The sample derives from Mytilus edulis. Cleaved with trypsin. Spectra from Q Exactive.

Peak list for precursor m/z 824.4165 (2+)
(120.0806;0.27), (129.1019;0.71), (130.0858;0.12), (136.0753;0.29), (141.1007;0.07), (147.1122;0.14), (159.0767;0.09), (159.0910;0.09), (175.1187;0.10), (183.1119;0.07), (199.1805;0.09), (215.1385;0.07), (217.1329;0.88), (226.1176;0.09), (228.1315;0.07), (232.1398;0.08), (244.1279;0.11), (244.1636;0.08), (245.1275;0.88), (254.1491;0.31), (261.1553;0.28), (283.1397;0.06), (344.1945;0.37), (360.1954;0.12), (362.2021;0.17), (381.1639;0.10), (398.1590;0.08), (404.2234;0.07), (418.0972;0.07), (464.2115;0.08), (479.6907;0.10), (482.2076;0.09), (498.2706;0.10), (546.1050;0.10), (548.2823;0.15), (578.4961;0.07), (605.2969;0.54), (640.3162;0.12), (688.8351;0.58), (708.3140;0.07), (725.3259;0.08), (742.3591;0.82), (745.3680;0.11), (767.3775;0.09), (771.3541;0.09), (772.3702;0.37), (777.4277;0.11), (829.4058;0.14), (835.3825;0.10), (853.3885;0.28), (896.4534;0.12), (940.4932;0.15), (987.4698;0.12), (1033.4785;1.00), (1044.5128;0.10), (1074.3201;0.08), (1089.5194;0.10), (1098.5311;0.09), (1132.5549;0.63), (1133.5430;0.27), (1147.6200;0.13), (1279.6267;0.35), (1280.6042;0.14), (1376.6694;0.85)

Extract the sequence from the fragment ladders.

With a charge of 2+, the precursor at m/z 824.4165 amounts to 1646.818 Da as a neutral molecule.

From a start of water plus a proton (19.018), the y ions read from the C-terminal end:
y1 147.1122: +128.0944 = K
y2 261.1553: +114.0431 = N
y3 362.2021: +101.0468 = T
y4 548.2823: +186.0802 = W
y5 605.2969: +57.0146 = G
y6 742.3591: +137.0622 = H
y8 1033.4785: +291.1194 = a gap that may be Q + Y (this step gives no order)
y9 1132.5549: +99.0764 = V
y10 1279.6267: +147.0718 = F
y11 1376.6694: +97.0427 = P
From the last y ion to the whole peptide (MH+): 271.16 = an unread stretch

What the steps support is <271.16>PFV<291.1194>HGWTNK; they leave the rest open.

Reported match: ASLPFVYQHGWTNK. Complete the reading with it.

The gap of 271.16 is ASL, calculated 271.153.
The gap of 291.1194 is YQ, calculated 291.122.
The whole peptide comes to 1646.821 Da, against 1646.818 measured.

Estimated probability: 99%
Interpreted peaks:
mz,ion
147.1122,y1
261.1553,y2
362.2021,y3
548.2823,y4
605.2969,y5
742.3591,y6
1033.4785,y8
1132.5549,y9
1279.6267,y10
640.3162,y10(2+)
1376.6694,y11
688.8351,y11(2+)
159.0767,b2
129.1019,y1-H2O
130.0858,y1-NH3
244.1279,y2-NH3
344.1945,y3-H2O
725.3259,y6-NH3
853.3885,y7-NH3
254.1491,b3-H2O
498.2706,b5-H2O
244.1636,a3
217.1329,int. PF-CO
245.1275,int. PF
381.1639,int. HGW
772.3702,int. PFVYQH
120.0806,immonium F
136.0753,immonium Y
159.0910,immonium W